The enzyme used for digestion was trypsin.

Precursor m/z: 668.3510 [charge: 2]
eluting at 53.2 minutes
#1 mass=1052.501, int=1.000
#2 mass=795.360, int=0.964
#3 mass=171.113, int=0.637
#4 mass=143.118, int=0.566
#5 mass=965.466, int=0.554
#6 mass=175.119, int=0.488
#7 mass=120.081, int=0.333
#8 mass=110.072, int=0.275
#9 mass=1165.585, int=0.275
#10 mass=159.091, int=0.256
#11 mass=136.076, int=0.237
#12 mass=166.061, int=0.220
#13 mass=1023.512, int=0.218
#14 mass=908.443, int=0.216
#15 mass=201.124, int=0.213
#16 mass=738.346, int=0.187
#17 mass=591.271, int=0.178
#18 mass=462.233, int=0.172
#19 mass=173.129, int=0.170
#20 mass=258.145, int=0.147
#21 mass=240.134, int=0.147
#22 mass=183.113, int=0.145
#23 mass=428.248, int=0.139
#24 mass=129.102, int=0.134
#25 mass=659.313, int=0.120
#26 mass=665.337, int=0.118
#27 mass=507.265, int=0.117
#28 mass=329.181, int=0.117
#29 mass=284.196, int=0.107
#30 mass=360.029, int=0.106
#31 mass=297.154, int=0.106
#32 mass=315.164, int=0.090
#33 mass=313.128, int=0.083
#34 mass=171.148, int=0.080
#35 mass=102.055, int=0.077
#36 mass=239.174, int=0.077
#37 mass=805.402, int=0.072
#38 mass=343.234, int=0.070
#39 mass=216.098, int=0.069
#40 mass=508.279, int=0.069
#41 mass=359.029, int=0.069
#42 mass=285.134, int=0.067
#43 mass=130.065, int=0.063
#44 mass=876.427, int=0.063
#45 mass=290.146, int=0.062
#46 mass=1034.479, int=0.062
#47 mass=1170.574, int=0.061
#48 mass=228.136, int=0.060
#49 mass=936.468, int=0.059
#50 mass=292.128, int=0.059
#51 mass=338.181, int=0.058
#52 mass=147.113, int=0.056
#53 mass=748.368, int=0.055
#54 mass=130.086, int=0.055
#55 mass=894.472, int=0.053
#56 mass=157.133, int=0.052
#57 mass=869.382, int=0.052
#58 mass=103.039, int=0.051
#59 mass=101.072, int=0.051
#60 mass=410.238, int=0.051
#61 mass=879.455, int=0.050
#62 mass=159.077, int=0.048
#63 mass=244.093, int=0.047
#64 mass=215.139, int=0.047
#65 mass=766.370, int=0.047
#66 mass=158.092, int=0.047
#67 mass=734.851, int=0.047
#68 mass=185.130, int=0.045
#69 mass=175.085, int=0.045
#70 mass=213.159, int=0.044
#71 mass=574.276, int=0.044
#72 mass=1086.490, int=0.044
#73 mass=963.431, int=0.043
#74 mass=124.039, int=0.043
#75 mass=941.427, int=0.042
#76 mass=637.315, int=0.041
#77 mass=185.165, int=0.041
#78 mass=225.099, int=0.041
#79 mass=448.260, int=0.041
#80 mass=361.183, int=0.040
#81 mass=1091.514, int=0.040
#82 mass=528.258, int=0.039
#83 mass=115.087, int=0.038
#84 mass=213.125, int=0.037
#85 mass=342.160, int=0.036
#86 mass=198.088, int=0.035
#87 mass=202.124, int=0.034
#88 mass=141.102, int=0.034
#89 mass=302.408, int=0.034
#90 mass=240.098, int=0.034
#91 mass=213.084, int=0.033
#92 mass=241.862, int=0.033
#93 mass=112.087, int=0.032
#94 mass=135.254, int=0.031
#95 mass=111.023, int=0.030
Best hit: AVISGLGFETADR
Estimated probability: 99%
Mods: none
Molecular formula: C58H94N16O20
Calculated mass: 1334.6830 Da
Precursor mass error: +3.3 ppm
Bond coverage: 11 of 12
Precursor neutral mass: 1334.687 Da
Interpreted peaks: 102.06 = E immonium | 112.09 = R-NH3 immonium | 120.08 = F immonium | 143.12 = a2 | 158.09 = y1-NH3 | 171.11 = b2 | 173.13 = int. IS-CO | 175.12 = y1 | 183.11 = int. IS-H2O | 185.17 = int. VI-CO | 201.12 = int. IS | 213.16 = int. VI | 228.14 = int. GLG | 240.13 = int. ISG-H2O | 258.15 = int. ISG | 284.20 = b3 | 290.15 = y2 | 315.16 = int. SGLG | 361.18 = y3 | 410.24 = b5-H2O | 428.25 = b5 | 462.23 = y4 | 591.27 = y5 | 738.35 = y6 | 795.36 = y7 | 908.44 = y8 | 965.47 = y9 | 1034.48 = y10-H2O | 1052.50 = y10 | 1165.59 = y11